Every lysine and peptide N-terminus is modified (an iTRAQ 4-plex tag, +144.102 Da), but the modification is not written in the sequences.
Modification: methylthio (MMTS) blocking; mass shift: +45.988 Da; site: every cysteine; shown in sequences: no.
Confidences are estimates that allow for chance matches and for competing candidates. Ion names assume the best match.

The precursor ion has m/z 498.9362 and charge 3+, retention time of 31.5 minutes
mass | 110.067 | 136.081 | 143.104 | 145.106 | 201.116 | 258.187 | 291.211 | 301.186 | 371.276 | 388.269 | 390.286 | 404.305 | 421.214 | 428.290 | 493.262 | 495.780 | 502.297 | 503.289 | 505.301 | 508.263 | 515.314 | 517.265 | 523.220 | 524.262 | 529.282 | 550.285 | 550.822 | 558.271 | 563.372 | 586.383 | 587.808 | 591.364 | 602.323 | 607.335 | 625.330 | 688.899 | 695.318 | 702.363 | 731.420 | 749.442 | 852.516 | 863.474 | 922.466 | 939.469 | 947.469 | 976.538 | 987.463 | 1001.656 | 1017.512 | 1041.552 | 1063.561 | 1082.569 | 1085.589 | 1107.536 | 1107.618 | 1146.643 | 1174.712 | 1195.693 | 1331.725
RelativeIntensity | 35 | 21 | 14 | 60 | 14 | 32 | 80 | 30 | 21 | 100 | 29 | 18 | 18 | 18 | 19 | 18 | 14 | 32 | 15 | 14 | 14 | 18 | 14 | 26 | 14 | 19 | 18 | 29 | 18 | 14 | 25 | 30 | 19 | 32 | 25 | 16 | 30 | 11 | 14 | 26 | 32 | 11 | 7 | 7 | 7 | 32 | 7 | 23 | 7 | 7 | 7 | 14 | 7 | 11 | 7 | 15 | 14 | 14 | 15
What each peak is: 291.21 (y(1)+), 388.27 (y(2)+), 503.29 (y(3)+), 371.28 (b(2)+), 591.36 (b(4)+), 749.44 (b(6)+), 863.47 (b(7)+), 1107.54 (b(9)+), 731.42 (b(6)-H2O+), 493.26 (precursor-NH3+++)
First choice: LIGYTGNEDPK
Probability correct: 99%
Mods: only the fixed ones; Chemical formula: C61[13C]6H107N15[15N]2O21; Calculated monoisotopic mass: 1493.7969 Da; Mass error: -6.8 ppm; Share of listed intensity explained: 27%; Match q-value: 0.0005; Observed mass: 1493.787 Da

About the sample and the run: The sample was sourced from Arabidopsis thaliana. The study searched for proteins downstream of the ubiquitin-conjugating enzyme PHO2 in Arabidopsis roots. It used iTRAQ-labelled quantitative membrane proteomics, comparing wild type and the pho2 mutant under two phosphate growth conditions, with SCX-fractionated replicate sets. Sample conditions: material: root; fraction: SCX fraction 48. Enzymatic digestion was performed using trypsin. Instrument = TripleTOF 5600.